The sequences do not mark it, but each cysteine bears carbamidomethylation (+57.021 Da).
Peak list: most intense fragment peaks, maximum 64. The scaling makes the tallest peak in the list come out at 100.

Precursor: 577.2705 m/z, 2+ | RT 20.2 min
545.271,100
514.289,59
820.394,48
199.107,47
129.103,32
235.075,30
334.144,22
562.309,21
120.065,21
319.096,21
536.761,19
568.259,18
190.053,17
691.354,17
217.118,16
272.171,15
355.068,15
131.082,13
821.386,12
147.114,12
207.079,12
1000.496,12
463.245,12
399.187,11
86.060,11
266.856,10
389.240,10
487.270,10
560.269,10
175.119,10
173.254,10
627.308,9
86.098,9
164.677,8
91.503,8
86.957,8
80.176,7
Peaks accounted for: 147.11 y1 +K, 463.25 y3 +CR, 562.31 y4 +V, 691.35 y5 +E, 820.39 y6 +E, 235.08 b2 +M[Oxidation]S, 334.14 b3 +V, 129.10 y1-H2O, 399.19 b4-CH4SO, 207.08 a2, 545.27 prec-CH4SO++, 568.26 prec-H2O++
Putative peptide: M[Oxidation]SVEEVCRK
Conf.: 0.99
Lower-ranked matches: none
Modifications: oxidation on M1; Molecular formula: C45H80N14O17S2; Explained intensity: 46%; Backbone bonds with an ion: 6 of 8; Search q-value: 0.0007; Protein match: Sodium/potassium-transporting ATPase subunit alpha-3 (Atp1a3, Q6PIC6); Location: 36-44; Species: Mus musculus

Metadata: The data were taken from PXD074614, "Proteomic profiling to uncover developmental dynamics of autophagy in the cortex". Sample species: Mus musculus. Sample details: material: cortical synaptosomes; genotype: wild type; time: postnatal day 5. The digest was prepared with trypsin. Mass spectrometer used: Q Exactive.